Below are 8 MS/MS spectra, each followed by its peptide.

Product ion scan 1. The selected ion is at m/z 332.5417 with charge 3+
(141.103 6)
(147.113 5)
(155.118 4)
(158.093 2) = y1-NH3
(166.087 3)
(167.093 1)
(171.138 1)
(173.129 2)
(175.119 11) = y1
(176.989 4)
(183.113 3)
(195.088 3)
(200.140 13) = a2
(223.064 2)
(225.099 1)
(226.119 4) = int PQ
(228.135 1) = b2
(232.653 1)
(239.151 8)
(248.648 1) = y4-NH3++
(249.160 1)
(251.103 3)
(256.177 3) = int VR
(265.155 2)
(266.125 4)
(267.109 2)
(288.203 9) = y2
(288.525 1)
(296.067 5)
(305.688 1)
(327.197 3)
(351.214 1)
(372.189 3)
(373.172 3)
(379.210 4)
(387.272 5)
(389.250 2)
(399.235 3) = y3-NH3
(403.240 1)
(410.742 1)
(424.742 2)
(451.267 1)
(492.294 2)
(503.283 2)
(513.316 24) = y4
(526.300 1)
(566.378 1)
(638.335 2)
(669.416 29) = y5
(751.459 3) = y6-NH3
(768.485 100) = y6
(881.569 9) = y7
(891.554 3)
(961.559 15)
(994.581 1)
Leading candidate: NIVRPQLR
Reliability: 99%
Error: -0.3 ppm; Share of listed intensity explained: 64%; Bond coverage: 6 of 7; Species: Mus musculus

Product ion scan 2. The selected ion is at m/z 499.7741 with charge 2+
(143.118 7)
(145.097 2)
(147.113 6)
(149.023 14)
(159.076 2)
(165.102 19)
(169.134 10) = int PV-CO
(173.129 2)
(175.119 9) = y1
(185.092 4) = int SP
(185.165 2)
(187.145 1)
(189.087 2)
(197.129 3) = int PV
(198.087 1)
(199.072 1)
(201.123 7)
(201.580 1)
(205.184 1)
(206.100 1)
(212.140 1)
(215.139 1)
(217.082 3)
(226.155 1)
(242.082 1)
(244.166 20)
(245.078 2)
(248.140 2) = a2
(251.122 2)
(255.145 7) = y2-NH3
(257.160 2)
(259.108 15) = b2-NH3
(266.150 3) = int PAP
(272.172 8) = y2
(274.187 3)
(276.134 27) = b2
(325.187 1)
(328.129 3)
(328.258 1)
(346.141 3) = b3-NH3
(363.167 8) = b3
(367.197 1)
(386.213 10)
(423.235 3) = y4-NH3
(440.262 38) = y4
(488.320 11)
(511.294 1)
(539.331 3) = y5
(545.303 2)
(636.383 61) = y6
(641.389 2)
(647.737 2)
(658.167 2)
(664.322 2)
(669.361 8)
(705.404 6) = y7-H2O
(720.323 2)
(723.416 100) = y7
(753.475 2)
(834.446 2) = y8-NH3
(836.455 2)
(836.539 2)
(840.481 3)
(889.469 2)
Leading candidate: FQSPVPAPR
Reliability: 99%
Error: -0.9 ppm; Share of listed intensity explained: 66%; Bond coverage: 6 of 8; Species: Mus musculus

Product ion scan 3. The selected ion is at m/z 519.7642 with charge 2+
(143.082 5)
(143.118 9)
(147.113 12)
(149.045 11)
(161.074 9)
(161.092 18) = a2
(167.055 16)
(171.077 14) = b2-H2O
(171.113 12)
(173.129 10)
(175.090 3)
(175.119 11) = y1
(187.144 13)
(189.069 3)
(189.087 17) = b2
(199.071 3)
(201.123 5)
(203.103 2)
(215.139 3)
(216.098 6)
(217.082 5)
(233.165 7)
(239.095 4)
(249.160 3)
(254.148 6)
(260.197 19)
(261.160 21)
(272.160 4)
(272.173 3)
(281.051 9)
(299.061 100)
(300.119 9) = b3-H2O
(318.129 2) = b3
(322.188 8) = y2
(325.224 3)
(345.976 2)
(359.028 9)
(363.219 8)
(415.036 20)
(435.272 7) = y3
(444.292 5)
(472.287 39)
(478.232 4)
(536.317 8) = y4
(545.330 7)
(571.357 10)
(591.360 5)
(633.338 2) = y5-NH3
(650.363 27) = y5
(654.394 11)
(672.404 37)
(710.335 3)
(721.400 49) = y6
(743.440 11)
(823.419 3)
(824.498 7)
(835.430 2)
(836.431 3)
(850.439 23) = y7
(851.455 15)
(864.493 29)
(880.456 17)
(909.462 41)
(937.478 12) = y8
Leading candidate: TSEANTLFR
Reliability: 99%
Error: -0.3 ppm; Share of listed intensity explained: 26%; Bond coverage: 8 of 8; Species: Mus musculus

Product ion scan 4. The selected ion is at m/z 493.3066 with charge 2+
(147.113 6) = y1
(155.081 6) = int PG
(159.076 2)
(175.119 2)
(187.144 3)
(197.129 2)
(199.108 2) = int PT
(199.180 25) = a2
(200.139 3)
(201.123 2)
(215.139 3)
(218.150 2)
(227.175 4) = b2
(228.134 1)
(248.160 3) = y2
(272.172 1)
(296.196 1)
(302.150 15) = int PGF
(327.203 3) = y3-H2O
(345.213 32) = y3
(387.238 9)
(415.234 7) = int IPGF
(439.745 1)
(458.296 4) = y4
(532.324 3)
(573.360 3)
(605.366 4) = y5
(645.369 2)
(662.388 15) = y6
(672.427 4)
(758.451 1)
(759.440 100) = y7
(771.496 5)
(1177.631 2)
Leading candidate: LIPGFIPTK
Reliability: 99%
Error: -2.2 ppm; Share of listed intensity explained: 82%; Bond coverage: 7 of 8; Species: Mus musculus

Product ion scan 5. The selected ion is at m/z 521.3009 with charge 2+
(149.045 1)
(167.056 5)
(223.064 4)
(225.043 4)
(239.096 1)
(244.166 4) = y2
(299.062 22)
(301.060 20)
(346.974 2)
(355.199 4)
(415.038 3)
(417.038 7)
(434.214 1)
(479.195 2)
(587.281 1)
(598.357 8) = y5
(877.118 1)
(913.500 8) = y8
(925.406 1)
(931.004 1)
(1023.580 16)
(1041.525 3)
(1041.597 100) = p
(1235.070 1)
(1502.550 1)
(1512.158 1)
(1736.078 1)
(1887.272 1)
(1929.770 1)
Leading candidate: KSDIPEKPK
Reliability: 90%
Error: +0.6 ppm; Share of listed intensity explained: 53%; Bond coverage: 3 of 8; Species: Mus musculus

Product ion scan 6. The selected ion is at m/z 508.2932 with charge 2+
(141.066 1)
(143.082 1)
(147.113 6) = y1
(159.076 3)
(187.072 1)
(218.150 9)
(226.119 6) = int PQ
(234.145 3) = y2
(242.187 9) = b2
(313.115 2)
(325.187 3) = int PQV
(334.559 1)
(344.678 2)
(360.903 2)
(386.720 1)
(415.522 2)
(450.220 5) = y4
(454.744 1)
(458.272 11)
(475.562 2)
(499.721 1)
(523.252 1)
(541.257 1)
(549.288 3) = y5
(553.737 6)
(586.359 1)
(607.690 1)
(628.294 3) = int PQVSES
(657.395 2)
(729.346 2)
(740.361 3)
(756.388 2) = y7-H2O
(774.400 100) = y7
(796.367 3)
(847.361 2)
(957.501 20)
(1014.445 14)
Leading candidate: LKPQVSESK
Reliability: 98%
Error: +0.9 ppm; Share of listed intensity explained: 59%; Bond coverage: 5 of 8; Species: Mus musculus

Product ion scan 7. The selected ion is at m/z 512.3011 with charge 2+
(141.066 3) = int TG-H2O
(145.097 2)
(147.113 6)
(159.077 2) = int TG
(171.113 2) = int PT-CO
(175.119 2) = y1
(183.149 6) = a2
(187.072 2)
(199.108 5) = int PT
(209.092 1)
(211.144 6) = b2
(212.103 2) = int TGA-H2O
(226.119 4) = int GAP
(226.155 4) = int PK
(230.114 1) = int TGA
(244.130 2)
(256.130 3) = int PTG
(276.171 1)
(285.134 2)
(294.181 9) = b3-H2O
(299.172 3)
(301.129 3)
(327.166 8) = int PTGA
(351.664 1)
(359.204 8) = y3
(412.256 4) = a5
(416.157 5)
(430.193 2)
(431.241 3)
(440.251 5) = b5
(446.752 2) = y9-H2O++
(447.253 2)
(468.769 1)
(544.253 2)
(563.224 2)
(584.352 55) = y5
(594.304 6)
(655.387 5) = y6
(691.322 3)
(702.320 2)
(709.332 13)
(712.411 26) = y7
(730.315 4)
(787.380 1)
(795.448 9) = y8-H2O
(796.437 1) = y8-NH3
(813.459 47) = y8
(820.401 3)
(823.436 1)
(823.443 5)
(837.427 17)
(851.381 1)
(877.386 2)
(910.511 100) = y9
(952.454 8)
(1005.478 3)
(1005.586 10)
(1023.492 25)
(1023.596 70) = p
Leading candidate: LPTGAPKPSR
Reliability: 99%
Error: +0.4 ppm; Share of listed intensity explained: 73%; Bond coverage: 7 of 9; Species: Mus musculus

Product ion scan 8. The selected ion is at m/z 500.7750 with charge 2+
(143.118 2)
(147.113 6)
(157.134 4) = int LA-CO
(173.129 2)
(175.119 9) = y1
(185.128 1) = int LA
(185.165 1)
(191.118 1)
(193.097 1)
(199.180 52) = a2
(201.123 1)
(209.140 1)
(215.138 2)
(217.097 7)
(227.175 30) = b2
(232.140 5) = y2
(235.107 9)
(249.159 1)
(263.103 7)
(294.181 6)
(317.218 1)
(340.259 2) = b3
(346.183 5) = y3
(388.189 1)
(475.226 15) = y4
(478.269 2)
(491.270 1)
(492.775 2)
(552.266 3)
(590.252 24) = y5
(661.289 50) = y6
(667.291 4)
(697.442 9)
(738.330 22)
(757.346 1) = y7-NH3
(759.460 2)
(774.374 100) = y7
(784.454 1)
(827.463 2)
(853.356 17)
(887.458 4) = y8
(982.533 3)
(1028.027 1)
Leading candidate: LLLADENGR
Reliability: 99%
Error: +0.5 ppm; Share of listed intensity explained: 72%; Bond coverage: 8 of 8; Species: Mus musculus

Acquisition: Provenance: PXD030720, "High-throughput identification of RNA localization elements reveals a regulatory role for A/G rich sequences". The sample was sourced from Mus musculus. Enzyme: trypsin. Instrument of acquisition: Q Exactive HF. Peaks come from MaxQuant's processed lists, in which most multiply charged fragments are given as 1+.